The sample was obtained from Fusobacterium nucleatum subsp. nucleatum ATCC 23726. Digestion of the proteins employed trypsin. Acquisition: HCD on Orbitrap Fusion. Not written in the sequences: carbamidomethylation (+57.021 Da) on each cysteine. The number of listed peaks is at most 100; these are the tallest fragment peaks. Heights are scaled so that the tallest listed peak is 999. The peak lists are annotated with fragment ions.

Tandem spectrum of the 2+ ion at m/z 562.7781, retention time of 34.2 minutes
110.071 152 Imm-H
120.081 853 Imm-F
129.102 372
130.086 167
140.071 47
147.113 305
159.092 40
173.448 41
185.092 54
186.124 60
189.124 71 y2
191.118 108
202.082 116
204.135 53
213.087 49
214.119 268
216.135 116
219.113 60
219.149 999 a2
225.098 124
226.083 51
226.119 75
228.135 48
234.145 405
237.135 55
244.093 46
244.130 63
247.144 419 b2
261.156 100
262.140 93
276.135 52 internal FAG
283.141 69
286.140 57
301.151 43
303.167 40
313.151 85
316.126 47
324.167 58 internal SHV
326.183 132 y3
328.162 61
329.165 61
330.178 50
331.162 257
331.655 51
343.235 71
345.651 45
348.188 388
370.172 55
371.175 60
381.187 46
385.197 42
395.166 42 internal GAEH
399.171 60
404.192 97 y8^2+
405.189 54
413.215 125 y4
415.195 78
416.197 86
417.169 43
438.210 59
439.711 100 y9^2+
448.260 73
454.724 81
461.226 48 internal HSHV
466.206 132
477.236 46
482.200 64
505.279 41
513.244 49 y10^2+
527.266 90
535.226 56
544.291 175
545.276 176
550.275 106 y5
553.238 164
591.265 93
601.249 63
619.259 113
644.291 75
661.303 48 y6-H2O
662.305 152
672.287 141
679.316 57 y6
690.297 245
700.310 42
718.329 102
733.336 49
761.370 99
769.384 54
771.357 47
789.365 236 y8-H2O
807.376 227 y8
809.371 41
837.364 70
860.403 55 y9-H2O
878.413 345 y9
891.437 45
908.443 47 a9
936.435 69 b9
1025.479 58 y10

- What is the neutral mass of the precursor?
  The expression (m/z − 1.00728) × 2 evaluates to 1123.542 Da.

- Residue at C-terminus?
  Alanine, written A.

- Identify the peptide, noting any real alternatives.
  VFAGAEHSHVA
ID confidence: 0.99

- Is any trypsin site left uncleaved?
  Missed cleavages: none.

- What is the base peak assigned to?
  m/z 219.149 is a2: the first 2 residues (VF), charge 1+, minus CO.